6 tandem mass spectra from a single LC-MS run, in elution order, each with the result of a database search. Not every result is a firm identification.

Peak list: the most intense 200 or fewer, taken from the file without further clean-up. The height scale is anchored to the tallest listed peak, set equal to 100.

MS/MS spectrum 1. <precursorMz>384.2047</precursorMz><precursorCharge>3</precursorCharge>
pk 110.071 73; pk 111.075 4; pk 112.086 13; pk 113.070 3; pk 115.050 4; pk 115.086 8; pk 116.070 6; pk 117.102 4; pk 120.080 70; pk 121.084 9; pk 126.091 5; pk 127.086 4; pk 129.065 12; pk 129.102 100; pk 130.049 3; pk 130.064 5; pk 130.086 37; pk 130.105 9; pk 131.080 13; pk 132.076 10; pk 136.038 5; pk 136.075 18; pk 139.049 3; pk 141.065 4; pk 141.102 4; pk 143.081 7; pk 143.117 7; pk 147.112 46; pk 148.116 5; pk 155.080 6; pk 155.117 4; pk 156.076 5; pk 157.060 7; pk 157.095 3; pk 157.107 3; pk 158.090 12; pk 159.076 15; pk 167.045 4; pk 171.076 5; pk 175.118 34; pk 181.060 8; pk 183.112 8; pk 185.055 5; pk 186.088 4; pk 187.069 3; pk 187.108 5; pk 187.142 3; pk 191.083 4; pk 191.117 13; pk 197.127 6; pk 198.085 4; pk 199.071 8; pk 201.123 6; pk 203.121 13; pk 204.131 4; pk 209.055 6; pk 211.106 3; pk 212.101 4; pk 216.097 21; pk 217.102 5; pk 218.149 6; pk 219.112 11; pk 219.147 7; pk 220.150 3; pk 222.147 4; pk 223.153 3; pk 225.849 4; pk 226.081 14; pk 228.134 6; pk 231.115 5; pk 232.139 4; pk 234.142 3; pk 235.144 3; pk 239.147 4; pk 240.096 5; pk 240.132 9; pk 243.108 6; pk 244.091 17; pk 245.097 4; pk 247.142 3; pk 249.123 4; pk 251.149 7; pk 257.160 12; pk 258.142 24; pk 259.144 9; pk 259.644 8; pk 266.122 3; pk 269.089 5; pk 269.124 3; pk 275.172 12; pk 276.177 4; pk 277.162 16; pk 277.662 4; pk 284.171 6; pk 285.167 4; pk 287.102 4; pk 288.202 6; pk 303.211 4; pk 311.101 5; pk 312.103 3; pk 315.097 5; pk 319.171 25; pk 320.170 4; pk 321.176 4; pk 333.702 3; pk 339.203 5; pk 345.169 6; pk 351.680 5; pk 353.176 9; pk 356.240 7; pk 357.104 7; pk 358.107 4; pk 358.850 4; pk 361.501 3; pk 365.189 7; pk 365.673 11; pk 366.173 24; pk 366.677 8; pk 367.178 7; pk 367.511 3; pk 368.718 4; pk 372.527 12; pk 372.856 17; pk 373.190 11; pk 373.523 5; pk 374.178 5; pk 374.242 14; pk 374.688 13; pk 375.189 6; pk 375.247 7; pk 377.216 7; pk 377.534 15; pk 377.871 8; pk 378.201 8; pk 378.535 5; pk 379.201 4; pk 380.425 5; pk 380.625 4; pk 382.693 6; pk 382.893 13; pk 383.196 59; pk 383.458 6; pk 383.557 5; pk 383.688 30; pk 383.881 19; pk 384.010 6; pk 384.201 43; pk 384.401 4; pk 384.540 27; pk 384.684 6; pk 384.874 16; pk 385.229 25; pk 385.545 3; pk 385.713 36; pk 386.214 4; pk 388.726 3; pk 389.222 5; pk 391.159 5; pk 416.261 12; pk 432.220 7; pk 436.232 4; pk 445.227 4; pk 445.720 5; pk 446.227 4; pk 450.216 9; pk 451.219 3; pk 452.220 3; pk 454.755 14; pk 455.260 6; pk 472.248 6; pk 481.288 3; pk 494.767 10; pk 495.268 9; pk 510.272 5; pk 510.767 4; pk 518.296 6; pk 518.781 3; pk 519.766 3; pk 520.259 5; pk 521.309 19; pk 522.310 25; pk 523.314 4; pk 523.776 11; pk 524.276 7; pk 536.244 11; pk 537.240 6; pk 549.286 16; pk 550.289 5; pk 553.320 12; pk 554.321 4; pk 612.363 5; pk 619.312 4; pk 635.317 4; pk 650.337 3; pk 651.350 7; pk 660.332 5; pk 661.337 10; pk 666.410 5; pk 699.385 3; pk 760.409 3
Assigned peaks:
mz,ion
175.118,y1 +R
288.202,y2 +L
416.261,y3 +Q
553.320,y4 +H
277.162,y4^2+
666.410,y5 +L
333.702,y5^2+
454.755,y7^2+ +NQ
518.781,y8^2+ +Q
243.108,b2 +NQ
157.107,y1-H2O
158.090,y1-NH3
389.222,y6-NH3^2+
510.272,y8-NH3^2+
226.081,b2-NH3
378.201,precursor-H2O^3+
110.071,imm. H
112.086,imm. R-NH3
111.075,imm. H 13C
277.662,y4^2+ 13C
378.535,precursor-H2O^3+ 13C
455.260,y7^2+ 13C
554.321,y4 13C
Peptide call: NQNQLHQLR, 0.85 / other, 0.15
Modifications: none; Precursor mass error: -7.0 ppm; Share of listed intensity explained: 14%; Backbone bonds with an ion: 7 of 8; Neutral mass: 1149.592 Da; Residues whose order the peaks leave open: N3-Q4

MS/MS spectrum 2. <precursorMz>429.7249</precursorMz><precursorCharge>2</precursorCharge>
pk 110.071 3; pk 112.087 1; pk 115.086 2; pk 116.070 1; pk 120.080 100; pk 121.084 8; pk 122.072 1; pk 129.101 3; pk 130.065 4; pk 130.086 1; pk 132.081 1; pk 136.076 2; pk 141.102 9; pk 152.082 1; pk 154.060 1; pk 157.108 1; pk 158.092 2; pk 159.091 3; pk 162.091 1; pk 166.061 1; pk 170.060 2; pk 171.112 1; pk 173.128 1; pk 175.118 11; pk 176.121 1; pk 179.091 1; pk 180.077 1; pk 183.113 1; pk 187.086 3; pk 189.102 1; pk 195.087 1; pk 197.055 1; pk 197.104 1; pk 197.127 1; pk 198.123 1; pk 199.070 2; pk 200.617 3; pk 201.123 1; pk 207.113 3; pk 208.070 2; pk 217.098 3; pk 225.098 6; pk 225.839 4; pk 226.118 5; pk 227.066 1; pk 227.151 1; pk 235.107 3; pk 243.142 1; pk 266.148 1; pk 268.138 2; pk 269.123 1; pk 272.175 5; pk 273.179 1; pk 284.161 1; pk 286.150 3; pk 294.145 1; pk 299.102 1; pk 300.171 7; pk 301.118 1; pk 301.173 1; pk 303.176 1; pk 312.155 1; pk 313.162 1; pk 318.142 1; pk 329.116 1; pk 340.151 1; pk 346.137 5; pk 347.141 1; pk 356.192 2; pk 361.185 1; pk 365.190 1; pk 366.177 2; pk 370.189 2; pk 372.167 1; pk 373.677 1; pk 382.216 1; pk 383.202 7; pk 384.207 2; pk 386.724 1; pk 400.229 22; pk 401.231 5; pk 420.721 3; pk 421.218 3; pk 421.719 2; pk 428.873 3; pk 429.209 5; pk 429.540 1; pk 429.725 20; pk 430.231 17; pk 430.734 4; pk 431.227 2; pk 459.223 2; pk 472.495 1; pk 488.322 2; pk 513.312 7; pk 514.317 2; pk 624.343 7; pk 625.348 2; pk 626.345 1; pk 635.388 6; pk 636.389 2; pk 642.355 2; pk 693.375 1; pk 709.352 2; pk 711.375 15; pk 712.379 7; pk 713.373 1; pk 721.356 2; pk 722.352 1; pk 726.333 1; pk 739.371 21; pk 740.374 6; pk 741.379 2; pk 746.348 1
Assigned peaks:
mz,ion
175.118,y1 +R
303.176,y2 +Q
400.229,y3 +P
513.312,y4 +I
624.343,y5 +E(-18.01)
711.375,y6 +S
356.192,y6^2+
235.107,b2 +FS
346.137,b3 +E(-18.01)
459.223,b4 +I
157.108,y1-H2O
158.092,y1-NH3
286.150,y2-NH3
382.216,y3-H2O
383.202,y3-NH3
217.098,b2-H2O
207.113,a2
318.142,a3
431.227,a4
420.721,precursor-H2O^2+
429.725,precursor^2+
198.123,int. PQ-CO
199.070,int. SE(-18.01)
226.118,int. PQ
294.145,int. SE(-18.01)I-H2O
312.155,int. SE(-18.01)I
112.087,imm. R-NH3
120.080,imm. F
121.084,imm. F 13C
176.121,y1 13C
347.141,b3 13C
384.207,y3-NH3 13C
401.231,y3 13C
514.317,y4 13C
625.348,y5 13C
626.345,y5 13C2
712.379,y6 13C
Peptide call: FSE(-18.01)IPQR, 0.50 / FS(-18.01)EIPQR, 0.40
Neutral mass: 857.435 Da

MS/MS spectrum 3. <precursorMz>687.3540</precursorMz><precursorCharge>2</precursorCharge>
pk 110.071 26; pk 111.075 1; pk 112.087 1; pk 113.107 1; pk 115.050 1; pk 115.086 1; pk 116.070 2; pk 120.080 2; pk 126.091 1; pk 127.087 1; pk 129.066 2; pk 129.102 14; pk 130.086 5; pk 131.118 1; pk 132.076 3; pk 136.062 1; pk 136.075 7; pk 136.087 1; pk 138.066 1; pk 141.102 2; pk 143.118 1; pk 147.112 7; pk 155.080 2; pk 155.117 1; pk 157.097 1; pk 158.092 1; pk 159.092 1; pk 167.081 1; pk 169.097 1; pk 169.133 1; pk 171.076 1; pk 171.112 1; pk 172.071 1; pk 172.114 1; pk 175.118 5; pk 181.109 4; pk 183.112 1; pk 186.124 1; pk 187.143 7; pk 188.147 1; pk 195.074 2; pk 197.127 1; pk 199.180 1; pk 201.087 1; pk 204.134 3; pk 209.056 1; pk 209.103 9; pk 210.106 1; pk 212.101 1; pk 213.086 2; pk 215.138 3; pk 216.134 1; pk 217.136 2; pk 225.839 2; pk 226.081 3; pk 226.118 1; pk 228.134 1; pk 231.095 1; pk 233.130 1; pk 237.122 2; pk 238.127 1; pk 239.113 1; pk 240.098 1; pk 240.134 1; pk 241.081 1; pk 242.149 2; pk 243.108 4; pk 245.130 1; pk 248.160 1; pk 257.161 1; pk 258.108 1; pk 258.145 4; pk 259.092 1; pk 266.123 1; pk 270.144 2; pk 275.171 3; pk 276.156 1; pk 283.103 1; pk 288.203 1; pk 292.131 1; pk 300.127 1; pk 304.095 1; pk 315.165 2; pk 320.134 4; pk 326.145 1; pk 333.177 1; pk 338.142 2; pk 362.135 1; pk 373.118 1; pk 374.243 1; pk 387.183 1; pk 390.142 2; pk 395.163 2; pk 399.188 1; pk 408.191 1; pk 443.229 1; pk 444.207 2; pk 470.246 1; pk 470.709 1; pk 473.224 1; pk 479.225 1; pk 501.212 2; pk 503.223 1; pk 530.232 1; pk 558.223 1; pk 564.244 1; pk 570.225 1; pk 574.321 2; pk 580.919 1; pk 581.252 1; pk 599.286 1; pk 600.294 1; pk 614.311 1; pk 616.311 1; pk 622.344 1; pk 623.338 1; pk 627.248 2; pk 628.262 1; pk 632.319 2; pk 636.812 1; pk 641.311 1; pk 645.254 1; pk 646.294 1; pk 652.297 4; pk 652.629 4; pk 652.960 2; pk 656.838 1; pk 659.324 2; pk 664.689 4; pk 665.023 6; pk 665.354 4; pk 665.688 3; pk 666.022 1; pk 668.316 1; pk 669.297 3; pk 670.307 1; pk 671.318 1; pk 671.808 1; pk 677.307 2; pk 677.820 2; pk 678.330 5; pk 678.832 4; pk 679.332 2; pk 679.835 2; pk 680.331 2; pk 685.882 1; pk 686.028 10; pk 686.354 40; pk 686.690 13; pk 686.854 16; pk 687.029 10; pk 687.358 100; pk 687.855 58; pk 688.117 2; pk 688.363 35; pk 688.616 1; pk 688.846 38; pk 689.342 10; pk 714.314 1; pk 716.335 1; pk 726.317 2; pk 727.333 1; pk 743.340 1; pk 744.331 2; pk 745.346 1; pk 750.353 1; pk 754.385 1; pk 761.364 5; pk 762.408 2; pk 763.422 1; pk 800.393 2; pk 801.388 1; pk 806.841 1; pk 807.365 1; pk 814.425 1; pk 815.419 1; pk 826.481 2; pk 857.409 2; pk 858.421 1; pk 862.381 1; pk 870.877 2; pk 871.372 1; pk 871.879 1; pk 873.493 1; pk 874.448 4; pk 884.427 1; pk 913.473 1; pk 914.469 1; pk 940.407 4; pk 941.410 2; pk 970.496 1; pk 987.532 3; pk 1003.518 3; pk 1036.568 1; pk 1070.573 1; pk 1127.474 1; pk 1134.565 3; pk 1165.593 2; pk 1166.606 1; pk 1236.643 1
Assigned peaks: nothing assigned
Peptide call: unidentified
Neutral mass: 1372.693 Da

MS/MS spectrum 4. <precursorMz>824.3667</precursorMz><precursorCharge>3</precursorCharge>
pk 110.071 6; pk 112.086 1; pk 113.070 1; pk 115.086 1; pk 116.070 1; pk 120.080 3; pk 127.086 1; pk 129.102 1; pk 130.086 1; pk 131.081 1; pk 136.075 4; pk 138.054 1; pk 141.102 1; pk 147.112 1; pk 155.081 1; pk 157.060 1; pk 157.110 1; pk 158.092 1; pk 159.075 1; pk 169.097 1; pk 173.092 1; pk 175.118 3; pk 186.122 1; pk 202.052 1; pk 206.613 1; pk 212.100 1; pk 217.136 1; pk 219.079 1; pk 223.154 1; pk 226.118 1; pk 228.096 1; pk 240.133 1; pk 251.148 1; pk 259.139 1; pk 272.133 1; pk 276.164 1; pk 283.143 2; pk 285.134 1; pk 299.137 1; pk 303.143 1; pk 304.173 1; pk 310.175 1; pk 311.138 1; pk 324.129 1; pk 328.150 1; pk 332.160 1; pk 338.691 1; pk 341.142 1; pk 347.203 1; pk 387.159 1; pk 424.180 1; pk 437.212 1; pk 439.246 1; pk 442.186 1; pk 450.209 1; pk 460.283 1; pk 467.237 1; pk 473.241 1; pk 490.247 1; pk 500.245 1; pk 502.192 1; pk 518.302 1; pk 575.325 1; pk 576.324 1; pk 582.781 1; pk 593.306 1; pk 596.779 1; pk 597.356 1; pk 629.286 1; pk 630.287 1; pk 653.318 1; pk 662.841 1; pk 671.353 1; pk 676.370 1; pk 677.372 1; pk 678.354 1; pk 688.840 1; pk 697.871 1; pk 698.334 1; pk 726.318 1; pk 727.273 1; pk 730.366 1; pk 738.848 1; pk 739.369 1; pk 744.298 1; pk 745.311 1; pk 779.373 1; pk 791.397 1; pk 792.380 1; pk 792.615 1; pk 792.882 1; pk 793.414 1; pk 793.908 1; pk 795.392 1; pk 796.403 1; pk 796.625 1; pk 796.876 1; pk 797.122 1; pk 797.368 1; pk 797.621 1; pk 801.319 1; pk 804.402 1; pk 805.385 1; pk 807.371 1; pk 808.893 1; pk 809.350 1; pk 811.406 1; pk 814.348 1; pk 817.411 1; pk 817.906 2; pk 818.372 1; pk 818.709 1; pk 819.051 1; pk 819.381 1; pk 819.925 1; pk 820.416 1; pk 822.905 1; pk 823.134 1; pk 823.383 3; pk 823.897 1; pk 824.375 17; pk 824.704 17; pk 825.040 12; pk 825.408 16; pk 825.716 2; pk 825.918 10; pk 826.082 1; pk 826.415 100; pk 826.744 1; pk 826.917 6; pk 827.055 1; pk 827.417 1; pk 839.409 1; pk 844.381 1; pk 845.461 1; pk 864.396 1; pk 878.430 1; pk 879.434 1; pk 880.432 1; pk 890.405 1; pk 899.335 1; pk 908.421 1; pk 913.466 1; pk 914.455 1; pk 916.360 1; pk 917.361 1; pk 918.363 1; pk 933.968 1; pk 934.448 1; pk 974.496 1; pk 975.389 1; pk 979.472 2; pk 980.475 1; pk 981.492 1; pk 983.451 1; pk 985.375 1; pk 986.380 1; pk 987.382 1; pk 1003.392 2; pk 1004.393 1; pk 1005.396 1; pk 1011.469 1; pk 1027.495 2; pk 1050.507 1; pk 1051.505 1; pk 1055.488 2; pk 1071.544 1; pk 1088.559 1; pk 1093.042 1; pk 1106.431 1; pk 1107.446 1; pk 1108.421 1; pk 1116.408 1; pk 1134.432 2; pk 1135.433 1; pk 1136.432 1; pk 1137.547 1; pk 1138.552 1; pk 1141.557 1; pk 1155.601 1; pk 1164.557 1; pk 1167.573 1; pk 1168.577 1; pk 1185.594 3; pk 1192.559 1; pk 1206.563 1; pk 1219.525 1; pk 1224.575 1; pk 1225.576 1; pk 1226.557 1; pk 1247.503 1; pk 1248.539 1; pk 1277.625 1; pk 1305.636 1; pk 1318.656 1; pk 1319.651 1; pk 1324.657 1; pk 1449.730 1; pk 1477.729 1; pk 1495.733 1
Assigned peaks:
mz,ion
175.118,y1 +R
518.302,y4 +SAK(+57.02)
575.325,y5 +G
676.370,y6 +T
338.691,y6^2+
791.397,y7 +D
878.430,y8 +S
979.472,y9 +T
490.247,y9^2+
1050.507,y10 +A
1137.547,y11 +S
1224.575,y12 +S
864.396,y17^2+
272.133,b2 +RD
387.159,b3 +D
500.245,b4 +I
629.286,b5 +E
916.360,b8 +DGD
1003.392,b9 +S
1134.432,b10 +M
1247.503,b11 +I
158.092,y1-NH3
1206.563,y12-H2O
899.335,b8-NH3
985.375,b9-H2O
1106.431,a10
1219.525,a11
112.086,imm. R-NH3
576.324,y5 13C
630.287,b5 13C
677.372,y6 13C
879.434,y8 13C
880.432,y8 13C2
917.361,b8 13C
918.363,b8 13C2
980.475,y9 13C
986.380,b9-H2O 13C
987.382,b9-H2O 13C2
1004.393,b9 13C
1005.396,b9 13C2
1051.505,y10 13C
1135.433,b10 13C
1136.432,b10 13C2
1138.552,y11 13C
1225.576,y12 13C
Peptide call: RDDIEDGDSMISSATSDTGSAK(+57.02)R, 0.35 / other, 0.65
Neutral mass: 2470.078 Da

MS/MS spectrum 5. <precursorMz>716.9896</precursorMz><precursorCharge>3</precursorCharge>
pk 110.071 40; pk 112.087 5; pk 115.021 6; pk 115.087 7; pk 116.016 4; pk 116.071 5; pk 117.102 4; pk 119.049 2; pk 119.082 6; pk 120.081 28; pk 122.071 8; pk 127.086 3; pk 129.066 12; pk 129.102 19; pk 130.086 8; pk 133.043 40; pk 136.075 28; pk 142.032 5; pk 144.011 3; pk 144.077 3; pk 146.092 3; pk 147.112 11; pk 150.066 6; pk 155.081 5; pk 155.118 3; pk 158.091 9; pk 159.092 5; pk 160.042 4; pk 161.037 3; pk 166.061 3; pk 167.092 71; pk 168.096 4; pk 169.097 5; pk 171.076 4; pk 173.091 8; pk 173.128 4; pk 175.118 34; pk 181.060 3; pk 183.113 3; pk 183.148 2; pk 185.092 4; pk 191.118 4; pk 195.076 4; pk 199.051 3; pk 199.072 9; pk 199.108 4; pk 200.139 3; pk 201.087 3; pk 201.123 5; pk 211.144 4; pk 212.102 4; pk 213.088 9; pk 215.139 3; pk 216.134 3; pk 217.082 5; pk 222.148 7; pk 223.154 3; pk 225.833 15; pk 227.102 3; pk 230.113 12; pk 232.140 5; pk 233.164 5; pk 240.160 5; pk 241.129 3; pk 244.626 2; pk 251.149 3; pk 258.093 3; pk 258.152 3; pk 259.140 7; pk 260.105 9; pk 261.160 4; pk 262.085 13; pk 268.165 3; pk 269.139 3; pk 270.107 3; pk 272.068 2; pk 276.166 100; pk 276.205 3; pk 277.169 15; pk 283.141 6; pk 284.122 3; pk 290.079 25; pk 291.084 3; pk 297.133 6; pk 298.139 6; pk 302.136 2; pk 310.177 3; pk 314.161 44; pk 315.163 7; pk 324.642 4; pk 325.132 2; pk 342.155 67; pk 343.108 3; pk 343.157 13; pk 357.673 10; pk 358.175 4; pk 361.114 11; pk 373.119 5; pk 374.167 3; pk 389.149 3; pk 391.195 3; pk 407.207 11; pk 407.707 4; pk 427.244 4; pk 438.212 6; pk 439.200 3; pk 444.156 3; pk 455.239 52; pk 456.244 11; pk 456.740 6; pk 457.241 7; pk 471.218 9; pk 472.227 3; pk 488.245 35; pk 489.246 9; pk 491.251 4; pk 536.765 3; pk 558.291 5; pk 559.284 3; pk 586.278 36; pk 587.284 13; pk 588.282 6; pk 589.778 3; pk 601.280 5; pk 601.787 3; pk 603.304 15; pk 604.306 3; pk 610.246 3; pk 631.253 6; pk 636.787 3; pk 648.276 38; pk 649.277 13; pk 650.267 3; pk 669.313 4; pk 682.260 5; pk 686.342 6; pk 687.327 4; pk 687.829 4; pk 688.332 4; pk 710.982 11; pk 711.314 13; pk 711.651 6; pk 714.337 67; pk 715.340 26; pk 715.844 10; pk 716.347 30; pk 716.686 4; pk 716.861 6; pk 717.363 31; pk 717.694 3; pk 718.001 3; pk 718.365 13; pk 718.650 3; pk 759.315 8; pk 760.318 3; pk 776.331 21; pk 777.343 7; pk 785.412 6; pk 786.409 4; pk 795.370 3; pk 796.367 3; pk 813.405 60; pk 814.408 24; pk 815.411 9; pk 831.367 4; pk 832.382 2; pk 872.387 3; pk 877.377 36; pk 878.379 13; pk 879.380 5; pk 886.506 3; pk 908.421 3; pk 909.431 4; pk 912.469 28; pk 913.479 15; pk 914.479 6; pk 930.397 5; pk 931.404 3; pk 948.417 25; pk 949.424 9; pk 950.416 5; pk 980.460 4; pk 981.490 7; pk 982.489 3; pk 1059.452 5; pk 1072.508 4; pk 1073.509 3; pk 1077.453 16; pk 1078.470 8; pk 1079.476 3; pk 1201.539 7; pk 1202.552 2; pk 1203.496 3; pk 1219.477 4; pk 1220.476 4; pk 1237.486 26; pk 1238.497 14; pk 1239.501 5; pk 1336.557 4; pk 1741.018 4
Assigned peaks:
mz,ion
175.118,y1 +R
276.166,y2 +T
391.195,y3 +D
488.245,y4 +P
244.626,y4^2+
648.276,y5 +C(+57.02)
324.642,y5^2+
776.331,y6 +Q
877.377,y7 +T
948.417,y8 +A
1077.453,y9 +E
1237.486,y10 +C(+57.02)
1336.557,y11 +V
342.155,b2 +H(+57.02)F
455.239,b3 +I
586.278,b4 +M
714.337,b5 +Q
357.673,b5^2+
813.405,b6 +V
407.207,b6^2+
912.469,b7 +V
456.740,b7^2+
1072.508,b8 +C(+57.02)
1201.539,b9 +E
601.280,b9^2+
831.367,b13^2+
158.091,y1-NH3
258.152,y2-H2O
259.140,y2-NH3
374.167,y3-NH3
471.218,y4-NH3
631.253,y5-NH3
1059.452,y9-H2O
1219.477,y10-H2O
610.246,y10-H2O^2+
167.092,a1
314.161,a2
427.244,a3
686.342,a5
785.412,a6
710.982,precursor-H2O^3+
155.081,int. AT-H2O
173.091,int. AT
185.092,int. PD-CO
199.072,int. DT-H2O
201.087,int. EA
212.102,int. TQ-H2O
213.088,int. PD
217.082,int. DT
230.113,int. TQ
233.164,int. FI-CO
260.105,int. MQ
261.160,int. FI
262.085,int. C(+57.02)E-CO
272.068,int. C(+57.02)E-H2O
284.122,int. EAT-H2O
290.079,int. C(+57.02)E
302.136,int. EAT
343.108,int. C(+57.02)EA-H2O
361.114,int. C(+57.02)EA
373.119,int. C(+57.02)PD
389.149,int. VC(+57.02)E
110.071,imm. H
112.087,imm. R-NH3
120.081,imm. F
133.043,imm. C(cam)
168.096,a1 13C
277.169,y2 13C
291.084,int. C(+57.02)E 13C
315.163,a2 13C
343.157,b2 13C
358.175,b5^2+ 13C
407.707,b6^2+ 13C
456.244,b3 13C
489.246,y4 13C
587.284,b4 13C
588.282,b4 13C2
601.787,b9^2+ 13C
649.277,y5 13C
711.314,precursor-H2O^3+ 13C
711.651,precursor-H2O^3+ 13C2
715.340,b5 13C
786.409,a6 13C
814.408,b6 13C
815.411,b6 13C2
878.379,y7 13C
879.380,y7 13C2
913.479,b7 13C
914.479,b7 13C2
949.424,y8 13C
1073.509,b8 13C
1202.552,b9 13C
1220.476,y10-H2O 13C
1238.497,y10 13C
1239.501,y10 13C2
Peptide call: H(+57.02)FIMQVVC(+57.02)EATQC(+57.02)PDTR, 0.45 / (+57.02)-HFIMQVVC(+57.02)EATQC(+57.02)PDTR, 0.25 / other, 0.30
Neutral mass: 2147.947 Da

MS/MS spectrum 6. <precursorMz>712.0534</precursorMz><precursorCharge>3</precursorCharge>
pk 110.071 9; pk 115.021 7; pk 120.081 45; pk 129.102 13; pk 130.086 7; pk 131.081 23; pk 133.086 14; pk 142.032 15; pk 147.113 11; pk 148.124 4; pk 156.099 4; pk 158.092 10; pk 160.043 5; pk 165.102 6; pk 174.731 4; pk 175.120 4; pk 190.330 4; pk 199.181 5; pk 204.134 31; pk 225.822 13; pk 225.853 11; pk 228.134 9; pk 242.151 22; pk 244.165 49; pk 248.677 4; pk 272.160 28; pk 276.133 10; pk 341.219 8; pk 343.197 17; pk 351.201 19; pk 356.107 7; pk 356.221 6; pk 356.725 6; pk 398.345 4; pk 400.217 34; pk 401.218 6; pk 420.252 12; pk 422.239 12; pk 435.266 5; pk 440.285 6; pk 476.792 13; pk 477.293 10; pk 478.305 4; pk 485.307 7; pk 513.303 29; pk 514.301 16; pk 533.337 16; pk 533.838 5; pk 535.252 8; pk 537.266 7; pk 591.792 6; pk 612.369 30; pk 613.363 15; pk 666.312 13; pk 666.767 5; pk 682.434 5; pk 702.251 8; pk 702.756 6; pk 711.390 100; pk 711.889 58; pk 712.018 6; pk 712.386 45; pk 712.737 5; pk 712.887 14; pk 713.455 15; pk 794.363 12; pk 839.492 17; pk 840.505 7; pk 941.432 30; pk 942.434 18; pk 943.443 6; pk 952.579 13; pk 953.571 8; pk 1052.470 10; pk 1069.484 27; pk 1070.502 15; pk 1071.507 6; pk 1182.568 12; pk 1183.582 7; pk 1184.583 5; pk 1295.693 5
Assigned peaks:
mz,ion
147.113,y1 +K
204.134,y2 +G
351.201,y3 +F
422.239,y4 +A
537.266,y5 +D
666.312,y6 +E
794.363,y7 +Q
941.432,y8 +F
1069.484,y9 +Q
535.252,y9^2+
1182.568,y10 +L
591.792,y10^2+
272.160,b2 +(+57.02)-TL
343.197,b3 +A
400.217,b4 +G
513.303,b5 +L
612.369,b6 +V
839.492,b8 +VQ
952.579,b9 +L
129.102,y1-H2O
130.086,y1-NH3
1052.470,y9-NH3
131.081,a1
244.165,a2
485.307,a5
228.134,int. VQ
242.151,int. QL
276.133,int. QF
341.219,int. VQL
440.285,int. LVVQ
120.081,imm. F
401.218,b4 13C
514.301,b5 13C
942.434,y8 13C
943.443,y8 13C2
Peptide call: (+57.02)-TLAGLVVQLLQFQEDAFGK, 0.50 / other, 0.50
Neutral mass: 2133.138 Da

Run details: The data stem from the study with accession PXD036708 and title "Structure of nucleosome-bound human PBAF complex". The material is from Homo sapiens. PBAF (expressed in Expi293F cells) mixed 1:1 with acetylated nucleosome plus ADP-BeF3, cross-linked with DSS, acetone precipitated, reduced, alkylated, trypsin digested, C18 desalted; EASY-nLC, Q Exactive DDA, pLink2 analysis. Sample details: strain: Expi293F; material: purified recombinant PBAF complex bound to acetylated nucleosome; treatment: DSS cross-linking with ADP-BeF3. The proteins were cleaved with trypsin. The fragmentation method was HCD, and the measurements were made on Q Exactive.